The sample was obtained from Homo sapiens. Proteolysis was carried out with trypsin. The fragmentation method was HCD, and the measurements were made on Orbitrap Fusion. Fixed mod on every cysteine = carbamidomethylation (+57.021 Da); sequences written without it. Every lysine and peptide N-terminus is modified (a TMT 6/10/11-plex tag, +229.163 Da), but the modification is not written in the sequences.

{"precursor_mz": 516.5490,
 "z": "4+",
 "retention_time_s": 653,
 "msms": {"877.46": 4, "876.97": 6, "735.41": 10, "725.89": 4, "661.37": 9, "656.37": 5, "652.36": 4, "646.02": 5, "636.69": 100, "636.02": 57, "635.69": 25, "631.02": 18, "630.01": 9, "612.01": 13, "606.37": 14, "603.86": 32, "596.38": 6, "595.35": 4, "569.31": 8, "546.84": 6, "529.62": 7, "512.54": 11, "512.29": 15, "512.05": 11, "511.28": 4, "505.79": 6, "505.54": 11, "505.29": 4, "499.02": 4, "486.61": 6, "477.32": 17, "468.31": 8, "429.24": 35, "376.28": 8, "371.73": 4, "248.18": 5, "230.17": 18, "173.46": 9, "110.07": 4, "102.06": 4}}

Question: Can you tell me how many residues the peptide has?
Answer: The peptide has 11 residues.

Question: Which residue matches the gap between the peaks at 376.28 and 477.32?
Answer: The gap equals 101.04 and corresponds to threonine (T), which has a residue mass of 101.05.

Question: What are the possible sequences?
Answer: RVQEDNKEETK
Probability: 99%

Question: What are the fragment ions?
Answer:
376.28,y1
477.32,y2
606.37,y3
735.41,y4
546.84,y5(2+)
603.86,y6(2+)
661.37,y7(2+)
725.89,y8(2+)
371.73,b4(2+)
429.24,b5(2+)
486.61,b8(3+)
529.62,b9(3+)
595.35,y6-NH3(2+)
652.36,y7-H2O(2+)
468.31,b2-NH3
596.38,b3-NH3
656.37,b7-NH3(2+)
512.05,p-H2O(4+)
512.29,p-NH3(4+)
102.06,Imm-E
230.17,intact tag
512.54,p-NH3(4+) iso1

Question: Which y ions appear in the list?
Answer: y1, y2, y3, y4, y5, y6, y7 and y8.

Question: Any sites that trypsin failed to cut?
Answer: Missed cleavages: 2; C-terminal to R1 and K7.

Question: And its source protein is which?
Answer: Fibrous sheath-interacting protein 2 (FSIP2, Q5CZC0), residues 1544 to 1554.

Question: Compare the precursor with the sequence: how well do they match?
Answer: The calculated value is m/z 516.5480, and the resulting error is +2.0 ppm.